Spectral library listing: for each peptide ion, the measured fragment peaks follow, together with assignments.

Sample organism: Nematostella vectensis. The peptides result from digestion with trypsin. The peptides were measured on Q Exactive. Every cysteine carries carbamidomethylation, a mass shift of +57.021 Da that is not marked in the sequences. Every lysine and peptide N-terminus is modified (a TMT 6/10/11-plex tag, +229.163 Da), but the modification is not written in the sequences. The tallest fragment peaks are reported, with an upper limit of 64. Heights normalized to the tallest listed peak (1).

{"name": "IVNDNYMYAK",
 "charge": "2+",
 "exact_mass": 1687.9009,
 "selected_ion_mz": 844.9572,
 "ms2": {"100.103": 0.02, "104.053": [0.04, "Imm-M"], "136.075": [0.07, "Imm-Y"], "158.135": 0.04, "171.076": 0.05, "175.118": 0.04, "176.159": 0.15, "188.159": 0.09, "229.165": 0.03, "230.076": [0.02, "int(ND)"], "230.169": [1.00, "cleaved tag"], "258.107": 0.03, "270.107": 0.02, "290.182": 0.02, "315.258": [0.35, "a1"], "342.269": 0.02, "343.252": [0.48, "b1"], "344.118": [0.02, "int(NDN)"], "376.274": [0.29, "y1"], "383.154": 0.02, "414.326": [0.05, "a2"], "442.321": [0.20, "b2"], "447.311": [0.24, "y2"], "460.213": 0.02, "507.182": [0.02, "int(NDNY)"], "554.347": 0.03, "556.363": [0.07, "b3"], "573.390": 0.02, "599.405": 0.02, "606.249": 0.02, "610.373": [0.21, "y3"], "625.384": 0.05, "671.389": [0.29, "b4"], "741.413": [0.13, "y4"], "756.425": 0.03, "785.431": [0.14, "b5"], "813.445": 0.09, "898.534": 0.02, "904.475": [0.08, "y5"], "920.499": [0.08, "a6"], "926.530": 0.03, "948.494": [0.14, "b6"], "1001.492": [0.02, "y6-NH3"], "1018.518": [0.15, "y6"], "1051.540": [0.02, "a7"], "1079.534": [0.13, "b7"], "1133.544": [0.05, "y7"], "1186.633": 0.06, "1214.603": [0.03, "a8"], "1230.562": [0.02, "y8-NH3"], "1242.597": [0.08, "b8"], "1247.587": [0.09, "y8"], "1313.634": [0.05, "b9"], "1329.630": [0.02, "y9-NH3"], "1331.644": 0.02, "1346.655": [0.12, "y9"], "1357.623": 0.02, "1385.730": 0.02, "1459.737": 0.03, "1513.753": 0.04, "1530.777": 0.09, "1531.774": 0.25, "1668.878": 0.06, "1671.873": 0.13}}
Certainty: 99%

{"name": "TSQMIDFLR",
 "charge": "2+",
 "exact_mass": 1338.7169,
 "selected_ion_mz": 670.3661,
 "ms2": {"102.055": 0.07, "104.053": [0.07, "Imm-M"], "110.071": 0.36, "112.087": [0.05, "Imm-R-NH3"], "115.086": 0.04, "116.070": 0.14, "120.081": [0.48, "Imm-F"], "136.075": 0.06, "147.112": 0.10, "156.113": 0.03, "158.092": [0.12, "y1-NH3"], "158.136": 0.04, "175.118": [0.62, "y1"], "176.159": 0.24, "183.148": 0.13, "188.159": 0.12, "211.143": 0.22, "230.169": [1.00, "cleaved tag"], "248.180": 0.07, "261.158": 0.03, "262.139": 0.06, "271.175": [0.10, "y2-NH3"], "303.221": [0.09, "a1"], "315.258": 0.32, "317.201": 0.04, "326.207": 0.03, "331.217": [0.11, "b1"], "343.253": 0.68, "349.170": 0.08, "358.228": 0.04, "360.156": [0.04, "int(MID)"], "376.274": 0.13, "402.211": 0.04, "418.245": [0.07, "b2"], "430.285": 0.07, "435.270": [0.53, "y3"], "440.306": 0.08, "442.206": 0.04, "456.336": 0.04, "486.286": 0.07, "527.401": 0.06, "533.268": [0.04, "y4-NH3"], "539.374": 0.03, "543.368": 0.09, "546.307": [0.22, "b3"], "554.392": 0.07, "555.396": 0.19, "614.405": 0.12, "648.351": 0.04, "677.346": [0.22, "b4"], "743.448": 0.25, "790.431": [0.07, "b5"], "794.419": [0.04, "y6"], "821.438": 0.05, "890.518": 0.07, "905.457": [0.57, "b6"], "991.558": 0.04, "1009.506": [0.10, "y8"], "1052.522": [0.11, "b7"], "1110.560": 0.08, "1164.574": 0.08, "1181.598": 0.26, "1182.594": 0.66, "1321.711": 0.08}}
Certainty: 99%

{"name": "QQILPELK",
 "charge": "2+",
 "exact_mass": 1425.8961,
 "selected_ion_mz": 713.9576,
 "ms2": {"100.103": 0.02, "101.071": [0.02, "Imm-Q"], "110.071": 0.15, "112.087": 0.02, "120.080": 0.06, "136.075": 0.05, "140.047": 0.03, "156.076": 0.07, "158.135": 0.05, "175.118": 0.07, "175.155": 0.02, "176.159": 0.21, "188.159": 0.13, "214.154": [0.04, "int(QI-CO)"], "219.146": 0.02, "227.102": [0.05, "int(PE)"], "229.165": 0.03, "230.169": [1.00, "cleaved tag"], "242.149": [0.05, "int(QI)"], "247.196": 0.06, "276.166": 0.02, "315.257": 0.02, "330.232": [0.23, "a1"], "332.230": 0.03, "340.184": [0.04, "int(LPE)"], "343.253": 0.02, "355.232": [0.02, "int(QIL)"], "358.227": [0.56, "b1"], "375.253": 0.06, "376.274": [0.44, "y1"], "442.240": 0.03, "458.291": [0.12, "a2"], "485.283": 0.02, "486.285": [0.92, "b2"], "489.358": [0.38, "y2"], "557.328": 0.04, "558.325": 0.12, "571.374": [0.27, "a3"], "582.343": [0.02, "b3-NH3"], "598.386": 0.04, "599.369": [0.87, "b3"], "618.401": [0.06, "y3"], "668.466": 0.03, "671.410": 0.02, "673.917": 0.03, "679.430": 0.02, "681.902": 0.03, "684.458": 0.09, "695.427": [0.04, "b4-NH3"], "704.950": [0.03, "p-H2O++"], "705.439": [0.20, "p-NH3++"], "809.505": [0.02, "b5"], "828.535": [0.49, "y5"], "910.552": [0.03, "a6"], "938.547": [0.16, "b6"], "941.619": [0.17, "y6"], "1023.630": [0.02, "a7"], "1051.633": [0.08, "b7"], "1069.677": [0.14, "y7"], "1180.711": 0.03, "1197.739": 0.07, "1251.755": 0.05, "1268.775": 0.19, "1269.773": 0.50}}
Certainty: 98%